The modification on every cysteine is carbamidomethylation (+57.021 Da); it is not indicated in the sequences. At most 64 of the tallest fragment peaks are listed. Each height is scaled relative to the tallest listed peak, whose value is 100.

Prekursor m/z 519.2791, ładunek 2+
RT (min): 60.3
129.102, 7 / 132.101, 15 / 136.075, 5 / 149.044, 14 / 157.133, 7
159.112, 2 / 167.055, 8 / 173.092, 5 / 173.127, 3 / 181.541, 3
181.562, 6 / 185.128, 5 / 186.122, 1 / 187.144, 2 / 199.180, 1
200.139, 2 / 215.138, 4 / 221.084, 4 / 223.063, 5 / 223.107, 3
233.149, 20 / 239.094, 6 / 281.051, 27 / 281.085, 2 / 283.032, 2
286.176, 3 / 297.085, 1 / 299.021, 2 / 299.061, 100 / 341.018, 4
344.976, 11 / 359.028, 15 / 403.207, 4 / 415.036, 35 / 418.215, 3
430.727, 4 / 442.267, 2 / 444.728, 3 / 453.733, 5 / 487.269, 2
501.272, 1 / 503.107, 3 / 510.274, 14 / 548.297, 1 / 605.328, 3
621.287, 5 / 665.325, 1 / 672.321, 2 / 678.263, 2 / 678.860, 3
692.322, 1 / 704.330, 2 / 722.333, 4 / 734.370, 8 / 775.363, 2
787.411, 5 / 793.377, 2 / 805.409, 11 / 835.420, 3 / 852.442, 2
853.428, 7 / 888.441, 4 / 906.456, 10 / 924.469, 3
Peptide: LAKEYEATL, probability 99%
Modifications: none
Elemental formula: C47H76N10O16
Calculated mass: 1036.5441 Da
Share of listed intensity explained: 31%
Bonds covered: 7 of 8
From protein: Albumin (ALB, P02769)
Organism: Bos taurus
Precursor neutral mass: 1036.544 Da
Termini: one end was not made by the enzyme
Ion assignments: y1 +L 132.101, y2 +T 233.149, y7 853.428, y8 +A 924.469, b2 +LA 185.128, b4 +KE 442.267, b5 +Y 605.328, b6 +E 734.370, b7 +A 805.409, b7++ 403.207, b8 +T 906.456, b8++ 453.733, y2-H2O 215.138, y3-H2O 286.176, y7-H2O 835.420, y7-H2O++ 418.215, b8-H2O 888.441, b8-H2O++ 444.728, a2 157.133, precursor-H2O++ 510.274, imm Y 136.075

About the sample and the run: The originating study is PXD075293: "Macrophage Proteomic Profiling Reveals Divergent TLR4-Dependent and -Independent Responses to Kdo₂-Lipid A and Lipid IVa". The specimen is from Mus musculus. Experimental condition: strain: immortalized bone-marrow-derived macrophages (iBMDM); material: cells; genotype: AOAH knockout; treatment: Pam3CSK4 priming then transfected Kdo2-lipid A (double stimulation); time: 6 h priming then 24 h transfection. Protein cleavage by trypsin. Instrument and fragmentation method: LTQ Orbitrap Elite, HCD.